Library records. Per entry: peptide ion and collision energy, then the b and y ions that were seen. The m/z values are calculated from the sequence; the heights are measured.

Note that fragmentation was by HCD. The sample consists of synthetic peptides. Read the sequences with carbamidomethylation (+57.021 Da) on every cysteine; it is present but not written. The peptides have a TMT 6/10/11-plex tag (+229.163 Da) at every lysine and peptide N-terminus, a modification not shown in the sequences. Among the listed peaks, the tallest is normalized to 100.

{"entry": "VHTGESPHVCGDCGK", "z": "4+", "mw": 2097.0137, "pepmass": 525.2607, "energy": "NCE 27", "ms2": [[297.17, 32, "y3(2+)"], [376.28, 25, "y1"], [391.88, 7, "b9(3+)"], [433.30, 100, "y2"], [445.22, 20, "b10(3+)"], [463.21, 20, "y6(2+)"], [464.23, 11, "b11(3+)"], [469.25, 7, "b7(2+)"], [502.57, 64, "b12(3+)"], [512.74, 18, "y7(2+)"], [537.78, 20, "b8(2+)"], [544.92, 7, "y13(3+)"], [555.92, 27, "b13(3+)"], [587.31, 27, "b9(2+)"], [593.33, 36, "y3"], [667.33, 23, "b10(2+)"], [695.84, 7, "b11(2+)"], [708.35, 9, "y4"], [753.35, 43, "b12(2+)"], [765.38, 18, "y5"], [925.41, 11, "y6"]]}

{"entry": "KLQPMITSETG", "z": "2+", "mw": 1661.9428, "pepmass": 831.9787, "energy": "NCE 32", "ms2": [[177.09, 10, "y2"], [306.13, 2, "y3"], [494.21, 2, "y5"], [528.84, 100, "b5(2+)"], [585.38, 64, "b6(2+)"], [587.43, 13, "b1"], [635.90, 46, "b7(2+)"], [679.42, 17, "b8(2+)"], [700.51, 10, "b2"], [743.94, 28, "b9(2+)"], [794.46, 10, "b10(2+)"], [828.57, 30, "b3"], [835.39, 3, "y8"], [1056.66, 9, "b5"], [1169.75, 6, "b6"], [1270.80, 3, "b7"], [1486.87, 1, "b9"]]}

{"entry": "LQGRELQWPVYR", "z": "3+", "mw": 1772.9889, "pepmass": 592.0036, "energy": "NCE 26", "ms2": [[175.12, 100, "y1"], [267.66, 17, "y4(2+)"], [338.18, 10, "y2"], [342.72, 30, "b4(2+)"], [360.70, 4, "y5(2+)"], [407.24, 22, "b5(2+)"], [437.25, 7, "y3"], [463.78, 10, "b6(2+)"], [471.31, 14, "b2"], [527.81, 64, "b7(2+)"], [534.30, 95, "y4"]]}

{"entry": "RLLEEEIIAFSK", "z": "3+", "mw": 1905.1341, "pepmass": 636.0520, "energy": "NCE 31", "ms2": [[232.16, 10, "y2(2+)"], [305.69, 7, "y3(2+)"], [371.24, 5, "b4(2+)"], [376.28, 81, "y1"], [397.75, 5, "y5(2+)"], [435.77, 10, "b5(2+)"], [463.31, 58, "y2"], [500.29, 67, "b6(2+)"], [556.83, 100, "b7(2+)"], [610.38, 85, "y3"], [613.37, 96, "b8(2+)"], [648.89, 98, "b9(2+)"], [681.41, 92, "y4"], [722.42, 20, "b10(2+)"], [765.94, 8, "b11(2+)"], [794.50, 34, "y5"], [870.52, 3, "b5"], [907.58, 4, "y6"], [999.57, 23, "b6"], [1112.65, 37, "b7"], [1225.74, 8, "b8"], [1296.77, 7, "b9"]]}

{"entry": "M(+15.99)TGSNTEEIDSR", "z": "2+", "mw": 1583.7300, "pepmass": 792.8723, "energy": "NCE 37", "ms2": [[175.12, 9, "y1"], [262.15, 100, "y2"], [377.18, 1, "y3"], [377.21, 2, "b1"], [478.25, 1, "b2"], [490.26, 6, "y4"], [619.30, 6, "y5"], [736.35, 2, "b5"], [748.35, 2, "y6"], [837.40, 1, "b6"], [849.39, 2, "y7"], [963.44, 2, "y8"], [966.44, 2, "b7"], [1050.47, 2, "y9"], [1095.48, 3, "b8"], [1107.49, 19, "y10"], [1208.54, 11, "y11"], [1323.59, 4, "b10"]]}

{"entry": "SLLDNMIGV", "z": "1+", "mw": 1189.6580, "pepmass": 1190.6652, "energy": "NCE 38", "ms2": [[317.20, 57, "b1"], [430.29, 56, "b2"], [543.37, 25, "b3"], [658.40, 100, "b4"], [772.44, 81, "b5"], [903.48, 26, "b6"], [1016.56, 5, "b7"], [1073.59, 3, "b8"]]}